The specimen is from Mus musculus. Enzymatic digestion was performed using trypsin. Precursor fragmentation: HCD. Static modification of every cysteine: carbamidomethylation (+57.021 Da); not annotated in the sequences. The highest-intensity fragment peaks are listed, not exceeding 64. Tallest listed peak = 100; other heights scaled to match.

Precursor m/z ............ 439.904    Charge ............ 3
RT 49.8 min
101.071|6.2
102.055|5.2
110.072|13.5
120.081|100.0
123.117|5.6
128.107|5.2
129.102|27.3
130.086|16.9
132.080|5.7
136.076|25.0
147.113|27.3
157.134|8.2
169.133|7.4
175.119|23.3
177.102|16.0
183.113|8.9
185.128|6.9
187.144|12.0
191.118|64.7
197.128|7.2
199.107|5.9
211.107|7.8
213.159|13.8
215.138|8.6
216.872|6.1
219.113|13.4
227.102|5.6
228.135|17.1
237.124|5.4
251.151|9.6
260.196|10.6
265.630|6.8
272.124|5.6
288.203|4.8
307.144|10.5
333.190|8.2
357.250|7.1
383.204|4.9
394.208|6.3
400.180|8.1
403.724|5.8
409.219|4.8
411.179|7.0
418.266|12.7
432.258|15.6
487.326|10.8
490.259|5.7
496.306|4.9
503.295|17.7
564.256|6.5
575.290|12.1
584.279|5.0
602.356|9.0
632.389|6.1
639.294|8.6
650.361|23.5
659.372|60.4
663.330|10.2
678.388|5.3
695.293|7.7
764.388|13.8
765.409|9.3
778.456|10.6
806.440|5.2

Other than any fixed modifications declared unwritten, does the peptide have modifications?
No modifications to list.

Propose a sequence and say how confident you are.
LHCFQTLTGIK [0.99]

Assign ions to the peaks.
147.113,y1+
260.196,y2+
418.266,y4+
632.389,y6+
251.151,b2+
411.179,b3+
129.102,y1-H2O+
130.086,y1-NH3+
101.071,imm Q
110.072,imm H
120.081,imm F

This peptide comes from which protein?
Trafficking protein particle complex subunit 4 (Trappc4, Q9ES56), residues 144 to 154.

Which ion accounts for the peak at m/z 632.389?
m/z 632.389 is identified as y6+, representing the last 6 residues (TLTGIK), charge 1+.

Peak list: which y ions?
y1, y2, y4 and y6.

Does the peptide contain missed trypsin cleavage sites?
None were missed.